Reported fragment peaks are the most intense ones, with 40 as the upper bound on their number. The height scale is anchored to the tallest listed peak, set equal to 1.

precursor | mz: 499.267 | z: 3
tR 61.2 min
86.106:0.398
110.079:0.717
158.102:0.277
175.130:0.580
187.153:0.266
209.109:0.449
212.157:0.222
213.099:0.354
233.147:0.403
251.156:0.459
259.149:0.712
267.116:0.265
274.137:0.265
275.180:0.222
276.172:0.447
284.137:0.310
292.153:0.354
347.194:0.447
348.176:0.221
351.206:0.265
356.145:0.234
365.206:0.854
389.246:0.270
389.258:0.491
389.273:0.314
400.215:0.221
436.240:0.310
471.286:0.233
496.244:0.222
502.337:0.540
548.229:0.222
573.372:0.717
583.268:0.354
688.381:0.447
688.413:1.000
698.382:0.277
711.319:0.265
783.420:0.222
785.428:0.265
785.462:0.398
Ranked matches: {"NIHAM[+15.9949]QPDAIITR": "toss-up, 60%", "NIHSMQPDAIITR": "long shot, 30%"}
Different peptides fit this precursor.
Peak annotations for the leading candidate: 276.172 -> y2 | 389.246 -> y3 | 502.337 -> y4 | 573.372 -> y5 | 583.268 -> b5 | 711.319 -> b6 | 785.462 -> y7

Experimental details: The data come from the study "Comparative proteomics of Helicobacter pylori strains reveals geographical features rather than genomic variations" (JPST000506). Recorded for this sample: organism: Helicobacter pylori. Enzyme used for proteolysis: trypsin.